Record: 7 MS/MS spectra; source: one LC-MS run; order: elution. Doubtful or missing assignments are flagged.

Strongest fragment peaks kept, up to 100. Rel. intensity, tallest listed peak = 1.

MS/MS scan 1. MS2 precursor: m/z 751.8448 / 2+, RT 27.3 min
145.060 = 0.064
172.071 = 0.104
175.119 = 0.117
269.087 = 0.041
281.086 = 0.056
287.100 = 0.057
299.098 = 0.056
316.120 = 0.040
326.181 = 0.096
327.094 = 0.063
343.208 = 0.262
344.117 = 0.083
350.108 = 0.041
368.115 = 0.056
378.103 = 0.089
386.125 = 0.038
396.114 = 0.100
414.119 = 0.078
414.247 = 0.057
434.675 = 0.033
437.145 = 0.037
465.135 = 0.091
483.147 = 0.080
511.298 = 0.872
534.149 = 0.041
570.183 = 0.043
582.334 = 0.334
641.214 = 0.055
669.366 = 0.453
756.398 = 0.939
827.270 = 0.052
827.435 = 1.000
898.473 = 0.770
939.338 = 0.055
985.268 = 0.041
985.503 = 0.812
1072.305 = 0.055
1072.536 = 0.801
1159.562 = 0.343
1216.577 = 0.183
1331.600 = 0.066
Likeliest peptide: NGN(deam)GSSSAASSAPAPAR, probability 0.95
Mass error: -0.4 ppm
Explained intensity: 84%
Fragment matches: 175.119 (y1); 343.208 (y3); 414.247 (y4); 511.298 (y5); 582.334 (y6); 669.366 (y7); 756.398 (y8); 827.435 (y9); 898.473 (y10); 985.503 (y11); 1072.536 (y12); 1159.562 (y13); 172.071 (b2); 287.100 (b3); 344.117 (b4); 326.181 (y3-NH3); 269.087 (b3-H2O); 327.094 (b4-NH3); 145.060 (int(GS))

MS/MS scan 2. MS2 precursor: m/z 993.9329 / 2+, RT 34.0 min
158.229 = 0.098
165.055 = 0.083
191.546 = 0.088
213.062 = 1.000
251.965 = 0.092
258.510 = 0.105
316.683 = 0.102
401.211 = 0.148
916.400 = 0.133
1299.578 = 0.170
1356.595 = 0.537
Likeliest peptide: DSGNGAGAGPGSAAANGSGEPER isolated at M+1, probability 0.50; DSGN(deam)GAGAGPGSAAANGSGEPER, probability 0.10
The extra dalton could be deamidation or an isotope peak.
Fragment matches under the best match: 401.211 (y3); 916.400 (y9); 1299.578 (y14); 1356.595 (y15)

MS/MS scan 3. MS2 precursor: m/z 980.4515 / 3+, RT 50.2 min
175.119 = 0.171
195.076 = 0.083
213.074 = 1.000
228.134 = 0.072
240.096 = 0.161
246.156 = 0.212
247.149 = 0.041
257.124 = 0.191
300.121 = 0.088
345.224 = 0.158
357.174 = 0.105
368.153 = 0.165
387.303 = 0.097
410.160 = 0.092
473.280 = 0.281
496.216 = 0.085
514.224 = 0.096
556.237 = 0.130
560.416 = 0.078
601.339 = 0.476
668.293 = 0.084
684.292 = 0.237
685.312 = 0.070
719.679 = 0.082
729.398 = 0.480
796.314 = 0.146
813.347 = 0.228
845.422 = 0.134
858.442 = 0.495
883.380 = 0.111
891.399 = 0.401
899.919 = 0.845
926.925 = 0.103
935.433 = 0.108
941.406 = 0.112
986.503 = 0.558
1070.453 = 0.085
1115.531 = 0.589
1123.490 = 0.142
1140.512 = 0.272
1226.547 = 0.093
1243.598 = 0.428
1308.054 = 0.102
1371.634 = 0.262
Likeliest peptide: LNEAEQQQQAPDSQQQEQEQGAQVAR isolated at M+1, probability 0.85; LNEAEQQQQ(deam)APDSQQQEQEQGAQVAR, probability 0.05
The extra dalton could be deamidation or an isotope peak.
Explained intensity: 68%
Taxon: Chlamydomonas reinhardtii
Fragment matches under the best match: 175.119 (y1); 246.156 (y2); 345.224 (y3); 473.280 (y4); 601.339 (y6); 729.398 (y7); 858.442 (y8); 986.503 (y9); 1115.531 (y10); 1243.598 (y11); 899.919 (y16(2+)); 935.433 (y17(2+)); 228.134 (b2); 357.174 (b3); 685.312 (b6); 1140.512 (b10); 891.399 (y16-NH3(2+)); 926.925 (y17-NH3(2+)); 668.293 (b6-NH3); 1123.490 (b10-NH3); 257.124 (int(QQ)); 300.121 (int(PDS)); 514.224 (int(EQQQ)); 556.237 (int(PDSQQ)); 684.292 (int(PDSQQQ))

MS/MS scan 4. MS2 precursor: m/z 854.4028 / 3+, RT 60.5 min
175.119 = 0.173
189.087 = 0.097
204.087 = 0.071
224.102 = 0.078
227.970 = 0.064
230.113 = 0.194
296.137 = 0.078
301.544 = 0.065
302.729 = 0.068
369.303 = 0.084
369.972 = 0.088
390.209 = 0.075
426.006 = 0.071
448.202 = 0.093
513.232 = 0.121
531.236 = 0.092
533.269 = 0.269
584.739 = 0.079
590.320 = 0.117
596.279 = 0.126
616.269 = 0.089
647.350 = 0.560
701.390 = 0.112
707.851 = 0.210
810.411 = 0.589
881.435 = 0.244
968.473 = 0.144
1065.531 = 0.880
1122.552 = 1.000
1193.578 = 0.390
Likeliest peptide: STSATTTTTSGNGAGAAGPSAYGTVQSR isolated at M+2, probability 0.55; STSATTTTTSGN(deam)GAGAAGPSAYGTVQSR isolated at M+1, probability 0.35
The extra dalton could be deamidation or an isotope peak.
Taxon: Chlamydomonas reinhardtii
Fragment matches under the best match: 175.119 (y1); 390.209 (y3); 590.320 (y5); 647.350 (y6); 810.411 (y7); 881.435 (y8); 968.473 (y9); 1065.531 (y10); 533.269 (y10(2+)); 1122.552 (y11); 1193.578 (y12); 189.087 (b2); 448.202 (b5); 531.236 (b6-H2O)

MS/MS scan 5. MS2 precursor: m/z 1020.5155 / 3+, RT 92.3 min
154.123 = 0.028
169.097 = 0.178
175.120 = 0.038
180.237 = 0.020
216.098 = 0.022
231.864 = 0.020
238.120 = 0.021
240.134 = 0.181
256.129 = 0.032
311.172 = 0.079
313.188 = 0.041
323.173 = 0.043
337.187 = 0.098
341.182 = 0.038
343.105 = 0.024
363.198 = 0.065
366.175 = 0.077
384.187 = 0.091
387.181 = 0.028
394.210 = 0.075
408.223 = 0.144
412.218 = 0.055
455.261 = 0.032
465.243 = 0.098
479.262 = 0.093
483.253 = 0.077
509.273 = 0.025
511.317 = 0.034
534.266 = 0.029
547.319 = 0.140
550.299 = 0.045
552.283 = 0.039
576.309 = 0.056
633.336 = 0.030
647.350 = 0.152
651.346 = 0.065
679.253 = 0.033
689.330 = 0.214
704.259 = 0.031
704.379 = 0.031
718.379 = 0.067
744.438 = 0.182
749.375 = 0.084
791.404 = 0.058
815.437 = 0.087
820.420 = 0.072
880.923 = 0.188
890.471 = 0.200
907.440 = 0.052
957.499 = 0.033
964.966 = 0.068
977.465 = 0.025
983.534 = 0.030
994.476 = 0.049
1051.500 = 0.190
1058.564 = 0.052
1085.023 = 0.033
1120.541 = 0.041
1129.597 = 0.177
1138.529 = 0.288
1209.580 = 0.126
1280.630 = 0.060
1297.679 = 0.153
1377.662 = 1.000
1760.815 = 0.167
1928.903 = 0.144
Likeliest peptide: TAPAAAPAPAAPAAPAPASQPAASGSSASDALSTR isolated at M+2, probability 0.99
Explained intensity: 80%
Taxon: Chlamydomonas reinhardtii
Fragment matches: 175.120 (y1); 363.198 (y3); 547.319 (y5); 749.375 (y7); 820.420 (y8); 907.440 (y9); 994.476 (y10); 1051.500 (y11); 1138.529 (y12); 1209.580 (y13); 1377.662 (y15); 689.330 (y15(2+)); 1760.815 (y19); 880.923 (y19(2+)); 1928.903 (y21); 964.966 (y21(2+)); 341.182 (b4); 412.218 (b5); 483.253 (b6); 651.346 (b8); 890.471 (b11); 1058.564 (b13); 1129.597 (b14); 1297.679 (b16); 977.465 (y10-NH3); 323.173 (b4-H2O); 394.210 (b5-H2O); 465.243 (b6-H2O); 633.336 (b8-H2O); 313.188 (a4); 455.261 (a6); 169.097 (int(AP)); 216.098 (int(SQ)); 238.120 (int(PAS-H2O)); 240.134 (int(APA)); 256.129 (int(PAS)); 311.172 (int(APAA)); 337.187 (int(APAP)); 384.187 (int(PASQ)); 408.223 (int(PAAAP)); 479.262 (int(PAAAPA))

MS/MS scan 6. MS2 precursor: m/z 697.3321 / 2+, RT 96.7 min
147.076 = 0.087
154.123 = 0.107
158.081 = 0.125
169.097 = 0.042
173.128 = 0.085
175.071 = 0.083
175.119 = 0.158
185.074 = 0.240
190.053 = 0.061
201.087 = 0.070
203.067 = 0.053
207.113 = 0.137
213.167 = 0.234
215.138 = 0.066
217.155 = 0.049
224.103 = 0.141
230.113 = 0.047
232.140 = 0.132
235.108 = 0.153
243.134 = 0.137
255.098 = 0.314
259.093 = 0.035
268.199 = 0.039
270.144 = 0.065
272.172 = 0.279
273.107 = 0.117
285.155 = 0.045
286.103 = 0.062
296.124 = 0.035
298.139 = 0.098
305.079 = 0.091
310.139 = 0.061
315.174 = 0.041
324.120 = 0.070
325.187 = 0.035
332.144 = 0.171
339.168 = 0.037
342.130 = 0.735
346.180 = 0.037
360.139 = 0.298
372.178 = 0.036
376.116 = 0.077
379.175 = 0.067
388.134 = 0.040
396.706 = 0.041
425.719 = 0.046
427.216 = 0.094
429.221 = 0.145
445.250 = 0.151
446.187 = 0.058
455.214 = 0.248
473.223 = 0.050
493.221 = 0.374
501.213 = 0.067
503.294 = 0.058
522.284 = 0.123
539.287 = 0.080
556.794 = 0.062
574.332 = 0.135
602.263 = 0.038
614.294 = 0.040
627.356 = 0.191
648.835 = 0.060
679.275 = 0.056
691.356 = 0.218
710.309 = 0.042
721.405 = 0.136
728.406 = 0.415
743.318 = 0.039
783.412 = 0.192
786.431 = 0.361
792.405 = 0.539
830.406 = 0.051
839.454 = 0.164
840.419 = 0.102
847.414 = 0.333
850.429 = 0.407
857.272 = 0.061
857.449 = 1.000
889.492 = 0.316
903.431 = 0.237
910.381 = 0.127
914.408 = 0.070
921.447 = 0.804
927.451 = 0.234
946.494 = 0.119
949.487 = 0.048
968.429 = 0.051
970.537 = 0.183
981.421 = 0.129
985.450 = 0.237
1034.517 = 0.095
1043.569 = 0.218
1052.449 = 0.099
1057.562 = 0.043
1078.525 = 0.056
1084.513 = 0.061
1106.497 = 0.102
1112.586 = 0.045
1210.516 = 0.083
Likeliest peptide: IEEELGENAVYAG, probability 0.90
Mass error: +6.3 ppm
Explained intensity: 6%
Specificity: one end was not made by the enzyme
Fragment matches: 147.076 (y2); 310.139 (y3); 243.134 (b2); 372.178 (b3); 501.213 (b4); 914.408 (b8); 985.450 (b9); 1084.513 (b10); 215.138 (a2); 473.223 (a4)

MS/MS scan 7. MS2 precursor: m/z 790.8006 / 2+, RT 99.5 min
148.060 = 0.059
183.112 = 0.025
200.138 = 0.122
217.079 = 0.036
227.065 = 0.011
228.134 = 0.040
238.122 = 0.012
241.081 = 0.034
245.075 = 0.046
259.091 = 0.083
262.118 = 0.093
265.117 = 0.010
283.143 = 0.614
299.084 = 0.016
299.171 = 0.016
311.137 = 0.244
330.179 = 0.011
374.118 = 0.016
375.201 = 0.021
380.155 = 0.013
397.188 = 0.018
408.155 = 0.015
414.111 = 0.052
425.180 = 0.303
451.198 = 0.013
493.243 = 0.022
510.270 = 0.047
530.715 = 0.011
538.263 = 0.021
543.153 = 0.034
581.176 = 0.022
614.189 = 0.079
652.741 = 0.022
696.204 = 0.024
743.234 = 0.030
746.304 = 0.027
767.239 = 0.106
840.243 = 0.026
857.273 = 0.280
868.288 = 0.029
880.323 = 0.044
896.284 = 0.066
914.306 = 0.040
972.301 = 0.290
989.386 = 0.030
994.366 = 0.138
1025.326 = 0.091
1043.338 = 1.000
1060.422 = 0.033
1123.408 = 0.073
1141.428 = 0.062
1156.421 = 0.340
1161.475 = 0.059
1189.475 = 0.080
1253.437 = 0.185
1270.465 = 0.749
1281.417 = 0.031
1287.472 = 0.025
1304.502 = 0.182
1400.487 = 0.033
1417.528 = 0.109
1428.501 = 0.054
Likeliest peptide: YFNIADNEAEDEE plus a sodium ion in place of a proton (+21.982 Da), site not determined, probability 0.90
Taxon: Chlamydomonas reinhardtii
Fragment matches: 148.060 (y1); 543.153 (y4); 614.189 (y5); 743.234 (y6); 857.273 (y7); 972.301 (y8); 1043.338 (y9); 1156.421 (y10); 1270.465 (y11); 1417.528 (y12); 311.137 (b2); 425.180 (b3); 538.263 (b4); 1189.475 (b10); 1304.502 (b11); 259.091 (y2-H2O); 374.118 (y3-H2O); 840.243 (y7-NH3); 1025.326 (y9-H2O); 1253.437 (y11-NH3); 408.155 (b3-NH3); 1287.472 (b11-NH3); 283.143 (a2); 397.188 (a3); 510.270 (a4); 1161.475 (a10); 200.138 (int(NI-CO)); 217.079 (int(DE-CO)); 227.065 (int(DE-H2O)); 228.134 (int(NI)); 245.075 (int(DE)); 262.118 (int(FN)); 299.171 (int(NIA)); 375.201 (int(FNI))

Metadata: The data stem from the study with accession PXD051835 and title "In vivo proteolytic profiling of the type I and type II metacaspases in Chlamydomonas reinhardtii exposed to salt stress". Sample: Chlamydomonas reinhardtii. For digestion, trypsin was used. Instrument | Q Exactive HF.